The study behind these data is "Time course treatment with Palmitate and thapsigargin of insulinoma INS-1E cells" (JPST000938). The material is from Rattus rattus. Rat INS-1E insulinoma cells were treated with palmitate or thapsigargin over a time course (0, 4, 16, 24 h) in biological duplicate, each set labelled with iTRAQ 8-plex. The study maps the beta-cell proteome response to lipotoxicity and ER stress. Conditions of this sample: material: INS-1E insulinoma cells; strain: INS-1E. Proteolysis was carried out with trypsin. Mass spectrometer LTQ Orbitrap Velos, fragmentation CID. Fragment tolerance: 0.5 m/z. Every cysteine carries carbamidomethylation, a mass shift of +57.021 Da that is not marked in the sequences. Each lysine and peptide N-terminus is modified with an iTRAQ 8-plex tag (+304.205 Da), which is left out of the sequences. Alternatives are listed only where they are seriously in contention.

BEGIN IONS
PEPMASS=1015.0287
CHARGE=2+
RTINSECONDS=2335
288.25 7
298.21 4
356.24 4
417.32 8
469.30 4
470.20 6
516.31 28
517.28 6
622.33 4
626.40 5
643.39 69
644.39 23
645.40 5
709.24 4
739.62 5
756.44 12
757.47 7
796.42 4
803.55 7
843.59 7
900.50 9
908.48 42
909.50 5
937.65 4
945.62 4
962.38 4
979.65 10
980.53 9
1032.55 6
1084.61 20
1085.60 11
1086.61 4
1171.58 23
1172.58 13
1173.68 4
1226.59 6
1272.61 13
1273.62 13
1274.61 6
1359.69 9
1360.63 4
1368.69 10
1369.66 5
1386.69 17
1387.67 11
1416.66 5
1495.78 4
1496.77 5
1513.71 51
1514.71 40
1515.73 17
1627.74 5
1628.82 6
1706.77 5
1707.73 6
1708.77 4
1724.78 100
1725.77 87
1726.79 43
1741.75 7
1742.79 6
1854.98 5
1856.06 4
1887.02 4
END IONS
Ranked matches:
1) PNPGSTSSPGSIPEEIR (confidence 0.99)
Modifications: only the fixed ones
Formula: C79[13C]7H141N24[15N]O31
Calculated monoisotopic mass: 2028.0431 Da
Mass error: -0.1 ppm
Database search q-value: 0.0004
Neutral mass: 2028.043 Da
Annotated peaks: 288.25 [y2], 417.32 [y3], 643.39 [y5], 756.44 [y6], 843.59 [y7], 900.50 [y8], 1084.61 [y10], 1171.58 [y11], 1272.61 [y12], 1359.69 [y13], 1416.66 [y14], 1513.71 [y15], 1627.74 [y16], 516.31 [b2], 945.62 [b7], 1032.55 [b8], 1386.69 [b12], 1741.75 [b15], 1854.98 [b16], 626.40 [y5-NH3], 1495.78 [y15-H2O], 1496.77 [y15-NH3], 1368.69 [b12-H2O], 1724.78 [b15-NH3], 517.28 [b2 13C], 644.39 [y5 13C], 1085.60 [y10 13C], 1172.58 [y11 13C], 1360.63 [y13 13C], 1387.67 [b12 13C], 1514.71 [y15 13C], 1628.82 [y16 13C], 1725.77 [b15-NH3 13C], 1742.79 [b15 13C], 1856.06 [b16 13C]